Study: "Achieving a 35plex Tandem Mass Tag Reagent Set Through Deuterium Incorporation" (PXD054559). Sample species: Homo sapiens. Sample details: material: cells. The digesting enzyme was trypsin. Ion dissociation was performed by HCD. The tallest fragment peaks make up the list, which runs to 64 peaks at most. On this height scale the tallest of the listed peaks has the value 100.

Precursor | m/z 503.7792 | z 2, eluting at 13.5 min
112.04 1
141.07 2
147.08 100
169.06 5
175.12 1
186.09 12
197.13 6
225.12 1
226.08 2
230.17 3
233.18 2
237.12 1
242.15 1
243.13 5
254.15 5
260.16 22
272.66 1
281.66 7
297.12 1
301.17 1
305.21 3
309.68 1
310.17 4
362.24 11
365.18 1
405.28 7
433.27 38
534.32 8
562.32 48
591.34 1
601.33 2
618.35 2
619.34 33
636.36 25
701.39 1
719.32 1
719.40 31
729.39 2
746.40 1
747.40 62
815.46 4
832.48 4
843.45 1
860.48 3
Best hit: (tmtpro)-GAEGQLQ
Reliability: confident, 99%
Not ruled out: none in contention
Chemical formula: C36[13C]7H72N10[15N]2O15 | Calculated monoisotopic mass: 1005.5416 Da | Precursor error: +2.3 ppm | Matched intensity: 83% | Protein: Ribosome biogenesis protein BMS1 homolog (BMS1, Q14692) | Organism: Homo sapiens | Observed mass: 1005.544 Da
Interpreted peaks:
y1 147.08
y2 260.16
b1 362.24
b2 433.27
b3 562.32
b4 619.34
b5 747.40
b6 860.48
y2-18 242.15
y2-17 243.13
b4-18 601.33
b5-18 729.39
b6-17 843.45
a2 405.28
a3 534.32
a4 591.34
a5 719.40
a6 832.48
internal-GQ 186.09
intact tag 305.21